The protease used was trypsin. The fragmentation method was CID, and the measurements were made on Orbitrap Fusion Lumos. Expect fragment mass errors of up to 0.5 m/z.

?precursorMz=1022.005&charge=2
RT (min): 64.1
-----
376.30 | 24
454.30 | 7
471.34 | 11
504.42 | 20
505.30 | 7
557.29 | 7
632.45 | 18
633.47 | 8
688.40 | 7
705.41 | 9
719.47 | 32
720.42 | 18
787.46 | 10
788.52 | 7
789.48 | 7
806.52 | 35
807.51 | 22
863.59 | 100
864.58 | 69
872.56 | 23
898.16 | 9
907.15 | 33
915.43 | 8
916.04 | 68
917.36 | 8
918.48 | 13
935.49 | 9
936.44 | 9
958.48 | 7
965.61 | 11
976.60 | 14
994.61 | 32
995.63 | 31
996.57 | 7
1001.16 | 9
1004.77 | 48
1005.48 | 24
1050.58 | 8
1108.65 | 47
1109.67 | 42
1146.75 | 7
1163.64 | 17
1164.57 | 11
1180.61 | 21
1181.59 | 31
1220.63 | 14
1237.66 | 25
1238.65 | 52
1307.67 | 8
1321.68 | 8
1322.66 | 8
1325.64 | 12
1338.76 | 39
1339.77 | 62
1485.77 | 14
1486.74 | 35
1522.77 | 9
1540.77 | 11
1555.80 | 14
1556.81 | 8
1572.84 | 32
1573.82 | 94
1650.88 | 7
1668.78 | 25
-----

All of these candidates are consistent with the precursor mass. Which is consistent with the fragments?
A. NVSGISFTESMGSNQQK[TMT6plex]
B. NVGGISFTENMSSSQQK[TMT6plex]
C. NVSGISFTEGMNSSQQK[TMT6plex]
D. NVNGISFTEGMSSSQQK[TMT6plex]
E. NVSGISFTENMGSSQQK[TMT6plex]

Choice E, NVSGISFTENMGSSQQK[TMT6plex]. The counts of b and y ions that match are 13 for A, 7 for B, 14 for C, 7 for D and 17 for E.

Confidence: very strong, 99%
Fragment ions: 376.30 -> y1; 454.30 -> b5-NH3; 471.34 -> b5; 504.42 -> y2; 505.30 -> y2 isotope; 632.45 -> y3; 633.47 -> y3 isotope; 688.40 -> b7-NH3; 705.41 -> b7; 719.47 -> y4; 720.42 -> y4 isotope; 806.52 -> y5 or b8; 863.59 -> y6; 864.58 -> y6 isotope; 915.43 -> y15^2+; 918.48 -> b9-NH3; 935.49 -> b9; 976.60 -> y7-H2O; 994.61 -> y7; 1108.65 -> y8; 1109.67 -> y8 isotope; 1163.64 -> b11-NH3; 1164.57 -> b11-NH3 isotope; 1180.61 -> b11; 1220.63 -> b12-NH3 or y9-NH3; 1237.66 -> y9 or b12; 1307.67 -> b13-NH3; 1321.68 -> y10-NH3; 1322.66 -> y10-NH3 isotope; 1338.76 -> y10; 1485.77 -> y11; 1522.77 -> b15-NH3; 1555.80 -> y12-NH3; 1556.81 -> y12-NH3 isotope; 1572.84 -> y12; 1650.88 -> b16-NH3